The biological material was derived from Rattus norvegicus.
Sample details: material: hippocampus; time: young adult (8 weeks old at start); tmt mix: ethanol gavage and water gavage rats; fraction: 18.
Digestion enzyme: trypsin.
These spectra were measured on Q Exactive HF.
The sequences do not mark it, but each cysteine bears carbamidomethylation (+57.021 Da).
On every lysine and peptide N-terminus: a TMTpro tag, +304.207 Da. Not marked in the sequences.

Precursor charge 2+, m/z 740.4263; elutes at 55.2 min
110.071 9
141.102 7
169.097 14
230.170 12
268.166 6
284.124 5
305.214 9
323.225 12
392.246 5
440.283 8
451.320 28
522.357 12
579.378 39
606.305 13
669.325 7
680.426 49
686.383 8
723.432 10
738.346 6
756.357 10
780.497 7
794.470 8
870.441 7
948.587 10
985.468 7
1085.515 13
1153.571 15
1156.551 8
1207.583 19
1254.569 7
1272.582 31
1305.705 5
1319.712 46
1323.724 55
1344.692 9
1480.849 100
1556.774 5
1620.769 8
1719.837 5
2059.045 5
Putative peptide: SFFAGSQK
ID confidence: 99%
Modified residues: only the fixed ones; Chemical formula: C56[13C]14H108N12[15N]4O18; Bonds covered: 5 of 7; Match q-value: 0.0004; Measured neutral mass: 1478.838 Da; Stretches of unproven order: G5-S6
Peak identities: 305.21 = whole tag, 392.25 = b1, 451.32 = y1, 579.38 = y2, 686.38 = b3, 723.43 = y4, 794.47 = y5